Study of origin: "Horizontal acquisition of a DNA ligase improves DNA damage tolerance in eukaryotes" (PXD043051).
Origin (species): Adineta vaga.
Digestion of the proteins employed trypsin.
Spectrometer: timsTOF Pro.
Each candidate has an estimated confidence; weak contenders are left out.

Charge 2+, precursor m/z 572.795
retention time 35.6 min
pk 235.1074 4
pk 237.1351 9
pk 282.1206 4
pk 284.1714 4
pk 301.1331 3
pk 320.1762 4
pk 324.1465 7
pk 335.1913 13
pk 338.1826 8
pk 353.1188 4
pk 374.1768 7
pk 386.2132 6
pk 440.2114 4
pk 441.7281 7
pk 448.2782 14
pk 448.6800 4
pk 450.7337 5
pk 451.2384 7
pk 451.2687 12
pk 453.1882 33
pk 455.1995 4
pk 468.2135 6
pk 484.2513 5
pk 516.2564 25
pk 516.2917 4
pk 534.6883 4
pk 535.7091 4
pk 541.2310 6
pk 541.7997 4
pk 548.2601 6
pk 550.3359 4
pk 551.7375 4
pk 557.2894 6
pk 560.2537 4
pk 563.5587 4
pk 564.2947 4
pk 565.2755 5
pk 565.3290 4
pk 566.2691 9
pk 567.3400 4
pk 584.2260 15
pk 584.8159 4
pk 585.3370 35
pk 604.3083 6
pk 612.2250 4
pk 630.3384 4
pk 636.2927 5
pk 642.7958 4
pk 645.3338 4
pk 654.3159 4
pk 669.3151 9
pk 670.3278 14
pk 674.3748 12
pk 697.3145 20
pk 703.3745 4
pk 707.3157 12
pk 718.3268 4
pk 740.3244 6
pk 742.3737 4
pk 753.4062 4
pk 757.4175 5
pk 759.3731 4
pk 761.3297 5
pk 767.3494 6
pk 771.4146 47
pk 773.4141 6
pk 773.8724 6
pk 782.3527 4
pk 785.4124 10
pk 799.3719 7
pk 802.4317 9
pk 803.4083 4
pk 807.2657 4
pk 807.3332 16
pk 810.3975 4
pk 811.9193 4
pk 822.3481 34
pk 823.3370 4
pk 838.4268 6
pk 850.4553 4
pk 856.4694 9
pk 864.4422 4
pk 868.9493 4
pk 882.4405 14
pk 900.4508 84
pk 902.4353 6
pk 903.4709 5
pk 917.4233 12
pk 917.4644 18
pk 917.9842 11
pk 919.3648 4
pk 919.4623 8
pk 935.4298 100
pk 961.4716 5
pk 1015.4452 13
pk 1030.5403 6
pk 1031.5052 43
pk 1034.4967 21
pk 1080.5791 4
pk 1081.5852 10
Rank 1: IMEWHISTK (confidence 99%)
Mods: none
Chemical formula: C52H81N13O14S
Theoretical neutral mass: 1143.5747 Da
Cleavages seen: 6 of 8
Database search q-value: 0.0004
Observed mass: 1143.575 Da
Stretches of unproven order: S7-K9
Assignments:
284.17: y5-H2O++
335.19: y3
338.18: HIS internal
374.18: b3
386.21: y6++
440.21: b7-H2O++
441.73: y7-H2O++
448.28: y4
450.73: y7++
453.19: EWH internal
516.26: y8++
560.25: b4
584.23: MEWH internal
585.34: y5
669.32: a5
697.31: b5
753.41: y6-H2O
771.41: y6
810.40: b6
882.44: y7-H2O
900.45: y7
1031.51: y8